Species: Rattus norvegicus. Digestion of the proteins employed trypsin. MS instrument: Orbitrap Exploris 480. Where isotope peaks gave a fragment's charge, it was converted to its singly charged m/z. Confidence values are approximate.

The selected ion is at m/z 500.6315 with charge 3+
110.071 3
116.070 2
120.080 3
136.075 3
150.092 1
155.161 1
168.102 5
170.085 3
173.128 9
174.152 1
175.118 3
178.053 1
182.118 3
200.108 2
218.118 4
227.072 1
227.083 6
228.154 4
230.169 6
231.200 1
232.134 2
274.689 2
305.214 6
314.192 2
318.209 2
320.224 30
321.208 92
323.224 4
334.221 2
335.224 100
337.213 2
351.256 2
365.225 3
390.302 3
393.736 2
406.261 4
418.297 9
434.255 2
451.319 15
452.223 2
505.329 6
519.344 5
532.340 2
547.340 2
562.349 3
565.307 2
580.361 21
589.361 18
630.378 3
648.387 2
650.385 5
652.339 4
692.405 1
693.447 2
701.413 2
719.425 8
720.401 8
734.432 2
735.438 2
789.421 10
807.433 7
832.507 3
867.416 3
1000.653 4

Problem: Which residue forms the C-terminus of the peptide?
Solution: Lysine, written K.

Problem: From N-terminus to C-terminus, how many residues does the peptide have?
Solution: Its length is 8 residues.

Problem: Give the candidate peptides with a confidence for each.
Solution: (tmtpro)-INGMSIEK(tmtpro)
Confidence: firm, 99%

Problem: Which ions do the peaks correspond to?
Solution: 305.21 cleaved tag; 390.30 a1; 418.30 b1; 451.32 y1; 532.34 b2; 562.35 y2-H2O; 580.36 y2; 589.36 b3; 692.41 a4; 693.45 y3; 720.40 b4; 789.42 b5-H2O; 807.43 b5